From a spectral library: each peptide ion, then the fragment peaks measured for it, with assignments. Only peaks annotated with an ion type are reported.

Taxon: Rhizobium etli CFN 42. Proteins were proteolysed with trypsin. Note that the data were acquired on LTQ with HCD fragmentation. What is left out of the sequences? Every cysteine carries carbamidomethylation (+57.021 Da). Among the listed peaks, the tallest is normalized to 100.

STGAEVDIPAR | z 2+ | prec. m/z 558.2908
129.0667 8 GA internal
161.0930 24 a2
171.0774 10 b2-H2O
175.1199 9 y1
189.0880 25 b2
201.0881 4 AE internal
228.0991 34 b3-H2O
230.1147 5 TGA internal
246.1098 17 b3
246.1573 6 y2
258.1098 11 GAE internal
289.1519 9 a4
299.1366 6 b4-H2O
317.1472 15 b4
326.1839 9 y3-NH3
343.2106 53 y3
359.1579 4 TGAE internal
428.1797 8 b5-H2O
446.1905 10 b5
456.2951 65 y4
549.2801 6 precursor-H2O²⁺
571.3226 74 y5
653.3652 10 y6-NH3
670.3915 66 y6
781.4246 7 y7-H2O
799.4347 73 y7
870.4750 20 y8
927.4940 100 y9
Confidence in the match: 0.99

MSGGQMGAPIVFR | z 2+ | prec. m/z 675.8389
175.1199 19 y1
191.0861 12 a2
219.0808 14 b2
330.1420 13 SGGQ internal
461.1833 14 b5
631.3953 71 y5
702.4315 19 y6
759.4542 100 y7
890.4963 82 y8
1018.5554 12 y9
1075.5780 13 y10
1132.5966 26 y11
1219.6309 15 y12
Confidence in the match: 0.99